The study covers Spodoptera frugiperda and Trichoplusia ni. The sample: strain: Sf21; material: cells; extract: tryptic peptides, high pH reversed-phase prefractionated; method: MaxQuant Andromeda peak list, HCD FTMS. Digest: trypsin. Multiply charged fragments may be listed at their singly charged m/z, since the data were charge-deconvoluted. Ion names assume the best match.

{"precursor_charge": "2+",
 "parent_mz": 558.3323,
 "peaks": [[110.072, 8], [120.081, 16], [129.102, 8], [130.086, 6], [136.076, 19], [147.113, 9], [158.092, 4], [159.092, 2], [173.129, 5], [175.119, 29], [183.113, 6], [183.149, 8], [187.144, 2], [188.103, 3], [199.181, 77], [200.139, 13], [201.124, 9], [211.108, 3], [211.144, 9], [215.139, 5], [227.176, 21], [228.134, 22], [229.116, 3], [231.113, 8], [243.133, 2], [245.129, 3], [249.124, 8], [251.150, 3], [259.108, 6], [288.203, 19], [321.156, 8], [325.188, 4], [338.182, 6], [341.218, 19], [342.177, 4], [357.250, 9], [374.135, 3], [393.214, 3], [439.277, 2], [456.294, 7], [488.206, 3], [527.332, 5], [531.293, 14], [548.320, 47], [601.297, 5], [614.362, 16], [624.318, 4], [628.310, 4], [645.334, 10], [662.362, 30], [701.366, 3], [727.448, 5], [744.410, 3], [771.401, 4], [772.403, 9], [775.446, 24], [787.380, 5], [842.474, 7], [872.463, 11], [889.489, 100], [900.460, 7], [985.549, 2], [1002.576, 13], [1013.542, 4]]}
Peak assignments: [(175.119, "y1"), (338.182, "y2"), (548.320, "y4"), (662.362, "y5"), (775.446, "y6"), (889.489, "y7"), (1002.576, "y8"), (227.176, "b2"), (341.218, "b3"), (158.092, "y1-NH3"), (321.156, "y2-NH3"), (531.293, "y4-NH3"), (645.334, "y5-NH3"), (872.463, "y7-NH3"), (985.549, "y8-NH3"), (199.181, "a2"), (183.149, "int(PL-CO)"), (200.139, "int(IN-CO)"), (211.144, "int(PL)"), (228.134, "int(IN)"), (325.188, "int(LNP)"), (342.177, "int(NLN)"), (136.076, "imm(Y)")]
Peptide: IINLNPLYR
Chance of being right: 99%
Mods: none; Calculated mass: 1114.6499 Da; Mass error: +0.2 ppm; Bond coverage: 7 of 8; Order not shown by the fragments: P6-L7